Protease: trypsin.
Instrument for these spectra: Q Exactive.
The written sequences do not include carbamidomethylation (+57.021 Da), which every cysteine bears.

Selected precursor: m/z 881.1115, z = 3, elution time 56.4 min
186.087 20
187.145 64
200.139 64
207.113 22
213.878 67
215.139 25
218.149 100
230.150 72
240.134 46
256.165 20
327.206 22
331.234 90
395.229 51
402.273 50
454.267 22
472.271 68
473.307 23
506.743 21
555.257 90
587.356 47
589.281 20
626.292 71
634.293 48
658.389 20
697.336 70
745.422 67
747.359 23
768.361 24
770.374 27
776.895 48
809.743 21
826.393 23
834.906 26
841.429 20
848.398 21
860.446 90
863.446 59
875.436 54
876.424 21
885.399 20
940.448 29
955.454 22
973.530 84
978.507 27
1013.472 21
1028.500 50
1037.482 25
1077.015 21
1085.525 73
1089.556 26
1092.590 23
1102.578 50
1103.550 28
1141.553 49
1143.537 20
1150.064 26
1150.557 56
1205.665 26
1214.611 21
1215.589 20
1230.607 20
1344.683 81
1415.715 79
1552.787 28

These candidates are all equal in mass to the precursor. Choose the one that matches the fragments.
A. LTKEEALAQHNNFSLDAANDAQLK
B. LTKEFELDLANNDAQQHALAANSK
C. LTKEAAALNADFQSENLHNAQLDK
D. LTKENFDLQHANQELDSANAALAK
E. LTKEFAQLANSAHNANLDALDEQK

Answer: D
Matches among the b and y ions: 5 for A, 4 for B, 4 for C, 22 for D and 5 for E.

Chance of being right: 0.99
Matched peaks: int. AN at 186.09, a2 at 187.15, y2-H2O at 200.14, b2 at 215.14, y2 at 218.15, int. TK at 230.15, int. AAL at 256.17, y3 at 331.23, y4 at 402.27, b4-H2O at 454.27, b4 at 472.27, y5 at 473.31, y6 at 587.36, y7 at 658.39, b12-H2O²⁺ at 697.34, y8 at 745.42, y15-NH3²⁺ at 768.36, b13²⁺ at 770.37, y15²⁺ at 776.90, b14-NH3²⁺ at 826.39, b14²⁺ at 834.91, y9 at 860.45, precursor-NH3³⁺ at 875.44, b16-NH3²⁺ at 940.45, y10 at 973.53, y19²⁺ at 1028.50, y20-NH3²⁺ at 1077.02, y20²⁺ at 1085.53, b9 at 1089.56, y11 at 1102.58, y21-NH3²⁺ at 1141.55, y21²⁺ at 1150.06, y21²⁺ isotope at 1150.56, y13 at 1344.68, y14 at 1415.72, y15 at 1552.79